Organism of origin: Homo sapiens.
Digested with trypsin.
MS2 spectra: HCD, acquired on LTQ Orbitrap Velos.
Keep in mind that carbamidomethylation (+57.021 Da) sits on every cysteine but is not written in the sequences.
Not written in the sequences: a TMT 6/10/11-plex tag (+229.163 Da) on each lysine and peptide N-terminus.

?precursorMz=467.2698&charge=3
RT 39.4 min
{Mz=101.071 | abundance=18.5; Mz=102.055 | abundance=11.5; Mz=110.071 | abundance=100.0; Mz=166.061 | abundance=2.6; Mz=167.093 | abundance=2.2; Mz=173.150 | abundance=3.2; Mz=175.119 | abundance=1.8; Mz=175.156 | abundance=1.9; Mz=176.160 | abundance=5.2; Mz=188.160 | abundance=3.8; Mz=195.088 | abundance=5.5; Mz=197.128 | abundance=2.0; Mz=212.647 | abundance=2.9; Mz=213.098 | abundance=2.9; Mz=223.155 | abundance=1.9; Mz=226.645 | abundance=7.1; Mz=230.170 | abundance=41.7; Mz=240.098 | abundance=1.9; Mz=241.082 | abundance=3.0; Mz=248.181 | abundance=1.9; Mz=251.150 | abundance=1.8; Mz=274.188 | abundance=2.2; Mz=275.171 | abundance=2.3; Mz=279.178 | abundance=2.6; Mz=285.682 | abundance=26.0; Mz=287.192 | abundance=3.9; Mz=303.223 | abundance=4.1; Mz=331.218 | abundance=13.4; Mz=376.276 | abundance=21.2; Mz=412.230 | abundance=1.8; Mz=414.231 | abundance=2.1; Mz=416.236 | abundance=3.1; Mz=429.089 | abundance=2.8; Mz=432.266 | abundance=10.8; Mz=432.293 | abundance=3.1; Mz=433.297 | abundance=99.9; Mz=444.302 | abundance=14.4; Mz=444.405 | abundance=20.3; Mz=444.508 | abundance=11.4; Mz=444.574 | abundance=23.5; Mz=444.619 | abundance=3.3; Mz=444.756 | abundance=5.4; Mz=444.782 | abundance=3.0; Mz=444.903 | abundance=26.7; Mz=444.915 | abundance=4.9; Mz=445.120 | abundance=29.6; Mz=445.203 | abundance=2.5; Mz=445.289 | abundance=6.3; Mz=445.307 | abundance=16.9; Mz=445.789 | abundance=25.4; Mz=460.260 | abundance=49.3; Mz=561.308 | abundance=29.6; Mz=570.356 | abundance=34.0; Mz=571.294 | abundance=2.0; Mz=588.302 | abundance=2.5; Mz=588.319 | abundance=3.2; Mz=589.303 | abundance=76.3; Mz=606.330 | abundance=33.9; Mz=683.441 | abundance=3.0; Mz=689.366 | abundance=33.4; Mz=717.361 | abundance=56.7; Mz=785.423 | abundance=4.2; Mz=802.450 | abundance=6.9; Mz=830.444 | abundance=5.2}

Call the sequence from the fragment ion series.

Precursor m/z 467.2698 at 3+ works out to 1398.788 Da neutral mass.

Reading the y ions from the C-terminus, with water plus a proton (19.018) as the start:
y1 376.276: +357.258 = K(+229.16)
y2 433.297: +57.021 = G
y3 570.356: +137.059 = H
y4 683.441: +113.085 = L/I
Difference between MH+ and the last y ion: 716.35 = residues not identified by this step

Stepping through the b ions from the N-terminus, beginning from a proton (1.007):
b1 331.218: +330.211 = T with the terminal +229.16
b2 460.260: +129.042 = E
b3 589.303: +129.043 = E
b4 717.361: +128.058 = Q
b5 830.444: +113.083 = L/I
(MH+ - H2O) less the final b ion: 551.34 = residues not identified by this step

The peptide matched here is TEEQIHGK; its mass is calculated as 1398.787 Da. The mass differences alone cannot distinguish L from I.

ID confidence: confident, 99%
Matched peaks: 376.276 [y1], 433.297 [y2], 570.356 [y3], 285.682 [y3 2+], 683.441 [y4], 331.218 [b1], 460.260 [b2], 589.303 [b3], 717.361 [b4], 830.444 [b5], 571.294 [b3-H2O], 303.223 [a1], 432.266 [a2], 561.308 [a3], 689.366 [a4], 802.450 [a5], 167.093 [int HG-CO], 195.088 [int HG], 223.155 [int IH-CO], 251.150 [int IH], 101.071 [imm(Q)], 102.055 [imm(E)], 110.071 [imm(H)], 230.170 [tag ion]